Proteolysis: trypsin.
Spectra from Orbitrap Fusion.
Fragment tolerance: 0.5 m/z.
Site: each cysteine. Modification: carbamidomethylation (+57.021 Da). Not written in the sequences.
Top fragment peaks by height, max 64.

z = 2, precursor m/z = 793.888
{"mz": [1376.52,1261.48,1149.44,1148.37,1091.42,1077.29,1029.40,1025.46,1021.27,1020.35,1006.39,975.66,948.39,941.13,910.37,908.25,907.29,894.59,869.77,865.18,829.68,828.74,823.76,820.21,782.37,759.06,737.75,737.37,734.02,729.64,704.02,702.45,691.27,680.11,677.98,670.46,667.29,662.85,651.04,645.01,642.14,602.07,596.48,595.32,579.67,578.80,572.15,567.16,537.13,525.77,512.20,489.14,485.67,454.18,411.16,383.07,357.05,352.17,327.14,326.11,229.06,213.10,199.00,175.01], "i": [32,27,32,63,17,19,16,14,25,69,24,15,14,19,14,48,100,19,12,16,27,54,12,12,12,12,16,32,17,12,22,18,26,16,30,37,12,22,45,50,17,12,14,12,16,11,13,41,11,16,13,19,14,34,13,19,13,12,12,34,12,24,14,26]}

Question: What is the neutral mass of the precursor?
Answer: Neutral mass: 1585.761 Da; formula: (m/z − 1.00728) × 2.

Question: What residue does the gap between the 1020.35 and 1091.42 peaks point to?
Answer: The distance between the peaks is 71.07, which fits the residue mass of alanine (A), 71.04.

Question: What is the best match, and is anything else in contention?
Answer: IPDLGAISESDAQDR [99%]

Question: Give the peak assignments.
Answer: y1 = 175.01 | b3 = 326.11 | a4 = 411.16 | y8++ = 454.18 | y4 = 489.14 | b6 = 567.16 | y6 = 691.27 | y14++ = 737.37 | y7 = 820.21 | y8 = 907.29 | y8 M+1 = 908.25 | y9 = 1020.35 | y9 M+1 = 1021.27 | y10 = 1091.42 | y11 = 1148.37 | y11 M+1 = 1149.44 | y12 = 1261.48 | y13 = 1376.52

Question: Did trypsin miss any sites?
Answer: None were missed.

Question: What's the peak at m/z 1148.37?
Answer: m/z 1148.37: y11, the last 11 residues (GAISESDAQDR), charge 1+.